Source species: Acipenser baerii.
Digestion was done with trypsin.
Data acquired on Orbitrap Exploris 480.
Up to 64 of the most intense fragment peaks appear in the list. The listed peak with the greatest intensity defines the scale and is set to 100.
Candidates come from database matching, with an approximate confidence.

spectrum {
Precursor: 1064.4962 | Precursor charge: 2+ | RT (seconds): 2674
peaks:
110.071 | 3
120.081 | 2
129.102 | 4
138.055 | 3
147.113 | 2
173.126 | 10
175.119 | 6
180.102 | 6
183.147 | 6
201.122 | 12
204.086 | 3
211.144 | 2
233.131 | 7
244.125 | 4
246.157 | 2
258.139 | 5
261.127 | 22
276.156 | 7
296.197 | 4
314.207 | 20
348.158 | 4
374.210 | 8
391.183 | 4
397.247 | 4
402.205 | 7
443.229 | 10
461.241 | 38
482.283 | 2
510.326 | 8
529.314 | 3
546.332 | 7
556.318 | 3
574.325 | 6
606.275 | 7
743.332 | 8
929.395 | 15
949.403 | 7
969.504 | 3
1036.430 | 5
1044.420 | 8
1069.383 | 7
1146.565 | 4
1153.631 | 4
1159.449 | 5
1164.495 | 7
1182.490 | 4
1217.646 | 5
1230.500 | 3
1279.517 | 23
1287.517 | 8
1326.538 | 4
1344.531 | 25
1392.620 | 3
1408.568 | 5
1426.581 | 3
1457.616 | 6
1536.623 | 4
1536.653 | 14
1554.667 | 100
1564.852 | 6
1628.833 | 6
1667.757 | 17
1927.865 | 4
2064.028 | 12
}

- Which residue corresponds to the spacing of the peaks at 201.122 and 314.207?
  The gap equals 113.085 and corresponds to leucine or isoleucine (L/I), which has a residue mass of 113.084.

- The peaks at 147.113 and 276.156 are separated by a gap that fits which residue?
  The peaks are 129.043 apart, matching glutamate (E) with residue mass 129.043.

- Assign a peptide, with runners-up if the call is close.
  1) SIIM(+15.99)LPIGGADDGEHSQN(+0.98)EK - 0.95

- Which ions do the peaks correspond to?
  {"110.071": "immonium H", "129.102": "y1-H2O", "147.113": "y1", "173.126": "a2", "201.122": "b2", "211.144": "LP internal", "233.131": "IM(+15.99)-CO internal", "261.127": "IM(+15.99) internal", "276.156": "y2", "296.197": "b3-H2O", "314.207": "b3", "374.210": "IIM(+15.99) internal", "391.183": "y3", "397.247": "b4-CH4SO", "443.229": "b4-H2O", "461.241": "b4", "510.326": "b5-CH4SO", "546.332": "a5", "556.318": "b5-H2O", "574.325": "b5", "606.275": "y5", "743.332": "y6", "929.395": "y8", "1044.420": "y9", "1159.449": "y10", "1230.500": "y11", "1287.517": "y12", "1326.538": "y13-H2O", "1344.531": "y13", "1457.616": "y14", "1536.653": "y15-H2O", "1554.667": "y15", "1667.757": "y16", "1927.865": "y18"}

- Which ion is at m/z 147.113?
  m/z 147.113 is assigned as y1, that is, the last residue (K), charge 1+.